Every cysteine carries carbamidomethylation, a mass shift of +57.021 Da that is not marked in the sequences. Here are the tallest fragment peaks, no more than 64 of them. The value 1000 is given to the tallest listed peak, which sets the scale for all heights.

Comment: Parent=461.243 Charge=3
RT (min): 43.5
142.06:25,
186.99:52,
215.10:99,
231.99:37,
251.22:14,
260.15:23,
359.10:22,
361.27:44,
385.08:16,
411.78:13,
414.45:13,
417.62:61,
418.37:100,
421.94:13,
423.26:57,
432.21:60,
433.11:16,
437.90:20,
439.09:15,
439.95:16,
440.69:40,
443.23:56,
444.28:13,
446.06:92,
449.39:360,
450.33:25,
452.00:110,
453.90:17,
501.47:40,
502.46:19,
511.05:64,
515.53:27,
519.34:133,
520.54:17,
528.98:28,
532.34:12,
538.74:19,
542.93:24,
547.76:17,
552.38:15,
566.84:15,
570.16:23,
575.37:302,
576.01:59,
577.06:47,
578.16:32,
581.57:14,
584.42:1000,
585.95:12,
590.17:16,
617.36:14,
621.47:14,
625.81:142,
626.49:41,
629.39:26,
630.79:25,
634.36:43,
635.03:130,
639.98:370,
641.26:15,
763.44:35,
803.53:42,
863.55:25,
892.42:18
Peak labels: y3 = 361.27; y5 = 519.34; y5(2+) = 260.15; y7 = 763.44; y9(2+) = 511.05; y10(2+) = 584.42; y11(2+) = 635.03; b2 = 215.10; b7 = 863.55; b7(2+) = 432.21; y11-H2O(2+) = 625.81; b8-H2O(2+) = 452.00; y10-H2O(2+) or b10(2+) = 575.37; y5 isotope = 520.54
Ranked matches:
- LTFKEPFGTEGR, 99%
PTMs: none
Molecular formula: C63H96N16O19
Monoisotopic mass: 1380.7038 Da
Bonds covered: 6 of 11
Source protein: Glucose-6-phosphate 1-dehydrogenase (G6PD, P11413)
Residues: 235-246
Taxon: Homo sapiens
Measured neutral mass: 1380.707 Da
Termini: one end was not made by the enzyme

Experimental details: Species sampled: Homo sapiens. The HEK293T-expressed variants and wild-type G6PD were grown with or without lysine deacetylase inhibitors, and LC-MS/MS was used to confirm the site-specific acetylation and look for other acetylation sites. Conditions of this sample: genotype: G6PD site-specific acetyl-lysine K432; extract: in-gel trypsin digest of G6PD band. The digesting enzyme was trypsin. How were the spectra acquired? On LTQ Orbitrap, using CID. Fragment m/z values are accurate only to about 0.5.